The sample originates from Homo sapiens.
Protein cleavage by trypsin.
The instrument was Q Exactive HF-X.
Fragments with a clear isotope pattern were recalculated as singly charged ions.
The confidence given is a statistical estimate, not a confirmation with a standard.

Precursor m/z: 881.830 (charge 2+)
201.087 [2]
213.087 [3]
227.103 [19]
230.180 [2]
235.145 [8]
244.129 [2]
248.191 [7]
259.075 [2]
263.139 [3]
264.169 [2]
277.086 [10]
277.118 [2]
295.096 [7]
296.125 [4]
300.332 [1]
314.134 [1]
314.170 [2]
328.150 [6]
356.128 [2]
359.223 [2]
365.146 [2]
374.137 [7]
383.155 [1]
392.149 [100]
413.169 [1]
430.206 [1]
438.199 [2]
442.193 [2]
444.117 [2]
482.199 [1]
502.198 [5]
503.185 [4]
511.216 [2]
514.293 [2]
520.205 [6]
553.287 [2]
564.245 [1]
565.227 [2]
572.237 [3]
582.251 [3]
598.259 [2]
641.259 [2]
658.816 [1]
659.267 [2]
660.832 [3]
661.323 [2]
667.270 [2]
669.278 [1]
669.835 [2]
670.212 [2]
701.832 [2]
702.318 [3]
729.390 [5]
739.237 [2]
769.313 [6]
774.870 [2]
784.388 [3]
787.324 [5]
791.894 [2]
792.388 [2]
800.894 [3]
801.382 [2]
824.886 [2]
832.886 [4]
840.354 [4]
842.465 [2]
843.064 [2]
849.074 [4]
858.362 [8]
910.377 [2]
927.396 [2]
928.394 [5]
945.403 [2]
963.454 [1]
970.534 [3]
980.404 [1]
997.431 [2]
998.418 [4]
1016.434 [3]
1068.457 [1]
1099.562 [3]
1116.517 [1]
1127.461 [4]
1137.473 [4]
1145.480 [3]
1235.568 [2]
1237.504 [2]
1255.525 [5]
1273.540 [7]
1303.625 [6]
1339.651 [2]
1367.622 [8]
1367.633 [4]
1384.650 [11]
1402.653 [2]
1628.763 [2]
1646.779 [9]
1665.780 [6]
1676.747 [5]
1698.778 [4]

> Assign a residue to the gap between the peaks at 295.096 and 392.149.
Spacing 97.053 -> proline (P), residue mass 97.053.

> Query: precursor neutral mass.
The neutral mass is 1761.645 Da, from (m/z − 1.00728) × 2.

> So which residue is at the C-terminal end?
Methionine, M.

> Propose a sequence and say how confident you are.
- FES(ph)PESQASAEQPEM(ox), probability 0.98

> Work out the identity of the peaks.
  392.149 y3
  227.103 internal PE
  277.086 y2-H2O
  858.362 b8-H3PO4
  374.137 y3-H2O
  295.096 y2
  1273.540 b12-H3PO4
  328.150 y3-CH4SO
  520.205 y4
  502.198 y4-H2O
  787.324 b7-H3PO4
  296.125 internal PES-H2O
  503.185 y4-NH3
  1145.480 b11-H3PO4
  572.237 b5-H3PO4
  1016.434 b10-H3PO4
  444.117 b3
  670.212 b5
  739.237 b6-H2O
  201.087 internal AE
  945.403 b9-H3PO4
  442.193 internal PESQ
  277.118 b2
  659.267 b6-H3PO4
  314.134 internal PES

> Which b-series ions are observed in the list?
b2, b3 and b5.

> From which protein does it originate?
Vacuolar protein sorting-associated protein 26A (VPS26A, O75436), residues 313 to 327.

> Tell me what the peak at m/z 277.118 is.
The signal at m/z 277.118 is annotated b2: the first 2 residues (FE), charge 1+.

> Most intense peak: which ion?
mz=392.149; ion=y3; description=the last 3 residues (PEM), charge 1+